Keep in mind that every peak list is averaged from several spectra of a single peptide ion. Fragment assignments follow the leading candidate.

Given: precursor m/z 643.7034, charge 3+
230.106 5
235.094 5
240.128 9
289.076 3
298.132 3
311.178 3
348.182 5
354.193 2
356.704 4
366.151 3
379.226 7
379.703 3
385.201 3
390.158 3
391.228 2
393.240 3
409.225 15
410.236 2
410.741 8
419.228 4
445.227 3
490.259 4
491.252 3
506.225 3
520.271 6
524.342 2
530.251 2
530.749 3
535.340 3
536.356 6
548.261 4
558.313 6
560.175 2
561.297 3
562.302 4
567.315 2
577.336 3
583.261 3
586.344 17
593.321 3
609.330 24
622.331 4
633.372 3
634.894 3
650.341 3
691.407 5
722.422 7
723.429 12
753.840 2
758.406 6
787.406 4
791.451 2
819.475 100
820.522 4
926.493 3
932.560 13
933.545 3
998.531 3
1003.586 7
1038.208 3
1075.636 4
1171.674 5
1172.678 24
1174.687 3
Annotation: 409.225: y3 +PHR | 609.330: y5 +SL | 722.422: y6 +L | 819.475: y7 +P | 410.236: y7^2+ | 932.560: y8 +L | 1003.586: y9 +A | 1171.674: y11 +PA | 586.344: y11^2+ | 691.407: y13^2+ +PL | 791.451: y15^2+ +AE | 348.182: b3 +AYI | 419.228: b4 +A | 548.261: b5 +E | 758.406: b7 +PL | 926.493: b9 +PA | 577.336: y11-18^2+ | 530.251: b5-18 | 391.228: a4 | 520.271: a5 | 240.128: internal PAA | 298.132: internal AEP | 379.226: internal PLPA
Matches: {"AYIAEPLPAALPLSLPHR": "near certain, 99%"}
Intensity explained: 60% | Backbone bonds with an ion: 10 of 17 | Order not shown by the fragments: A1-I3, P6-L7, P8-A9, S14-L15, P16-R18

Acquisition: The material is from Zea mays. Which fragmentation method? CID.